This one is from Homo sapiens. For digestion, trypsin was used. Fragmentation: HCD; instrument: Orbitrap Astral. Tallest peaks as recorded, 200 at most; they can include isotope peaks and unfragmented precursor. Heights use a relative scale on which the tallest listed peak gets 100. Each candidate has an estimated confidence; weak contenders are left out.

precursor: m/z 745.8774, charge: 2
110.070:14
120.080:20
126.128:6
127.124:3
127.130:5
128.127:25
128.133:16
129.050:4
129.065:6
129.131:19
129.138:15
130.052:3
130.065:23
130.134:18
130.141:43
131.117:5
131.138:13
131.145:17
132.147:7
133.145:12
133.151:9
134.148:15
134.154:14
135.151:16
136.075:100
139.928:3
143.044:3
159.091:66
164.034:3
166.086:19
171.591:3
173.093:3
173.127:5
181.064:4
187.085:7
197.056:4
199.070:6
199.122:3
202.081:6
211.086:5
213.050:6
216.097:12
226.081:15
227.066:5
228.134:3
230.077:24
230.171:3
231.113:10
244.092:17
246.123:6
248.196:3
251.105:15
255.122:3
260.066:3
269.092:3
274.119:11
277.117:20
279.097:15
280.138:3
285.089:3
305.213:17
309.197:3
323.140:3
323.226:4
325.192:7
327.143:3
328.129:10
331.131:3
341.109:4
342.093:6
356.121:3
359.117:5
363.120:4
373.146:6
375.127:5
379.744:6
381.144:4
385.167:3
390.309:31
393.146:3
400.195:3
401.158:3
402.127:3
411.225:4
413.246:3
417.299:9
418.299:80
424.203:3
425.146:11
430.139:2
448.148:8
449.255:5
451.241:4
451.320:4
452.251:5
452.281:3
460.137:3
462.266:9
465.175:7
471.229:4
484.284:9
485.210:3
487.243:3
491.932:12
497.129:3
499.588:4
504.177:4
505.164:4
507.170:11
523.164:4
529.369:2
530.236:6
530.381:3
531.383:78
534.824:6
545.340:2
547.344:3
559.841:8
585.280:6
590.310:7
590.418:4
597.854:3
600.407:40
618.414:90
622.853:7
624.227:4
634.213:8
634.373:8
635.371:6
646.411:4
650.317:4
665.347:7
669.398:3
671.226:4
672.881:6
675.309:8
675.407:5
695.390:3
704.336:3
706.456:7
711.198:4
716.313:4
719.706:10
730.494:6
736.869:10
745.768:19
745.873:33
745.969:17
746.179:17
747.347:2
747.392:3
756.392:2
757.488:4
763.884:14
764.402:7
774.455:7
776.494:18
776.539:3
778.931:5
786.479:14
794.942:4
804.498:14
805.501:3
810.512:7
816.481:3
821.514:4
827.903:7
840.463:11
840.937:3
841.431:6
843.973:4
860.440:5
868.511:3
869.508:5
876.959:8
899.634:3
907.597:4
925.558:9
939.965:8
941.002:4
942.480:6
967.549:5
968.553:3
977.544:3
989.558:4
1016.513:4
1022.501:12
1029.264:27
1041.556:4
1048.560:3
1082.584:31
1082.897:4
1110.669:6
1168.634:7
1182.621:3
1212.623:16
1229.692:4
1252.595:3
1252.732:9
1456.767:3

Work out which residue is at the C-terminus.
Phenylalanine [F].

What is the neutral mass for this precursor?
From (m/z − 1.00728) × 2 we get 1489.740 Da.

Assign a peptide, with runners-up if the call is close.
* (+304.21)-LISWYDNEF - firm, 99%

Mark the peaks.
ion	m/z
Imm-F	120.080
reporter ion	126.128
reporter ion	127.124
reporter ion	127.130
reporter ion	128.127
reporter ion	128.133
reporter ion	129.131
reporter ion	129.138
reporter ion	130.134
reporter ion	130.141
reporter ion	131.138
reporter ion	131.145
reporter ion	132.147
reporter ion	133.145
reporter ion	133.151
reporter ion	134.148
reporter ion	134.154
reporter ion	135.151
Imm-Y	136.075
Imm-W	159.091
y1	166.086
internal-DN-CO	202.081
internal-NE-CO	216.097
internal-NE-H2O	226.081
internal-DN	230.077
internal-NE	244.092
internal-SW-CO	246.123
internal-YD-CO	251.105
internal-SW	274.119
y2-H2O	277.117
internal-YD	279.097
tag ion	305.213
internal-DNE-H2O	341.109
internal-DNE	359.117
a1	390.309
b1	418.299
internal-WYD	465.175
y4-NH3	507.170
b2	531.383
a3	590.418
b3-H2O	600.407
b3	618.414
parent-H2O++	736.869
parent++	745.873
a4	776.494
b4-H2O	786.479
b4	804.498
b4 iso1	805.501
b5	967.549
b5 iso1	968.553
b6	1082.584

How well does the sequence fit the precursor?
The m/z should be 745.8780 in theory, so the error is -0.8 ppm.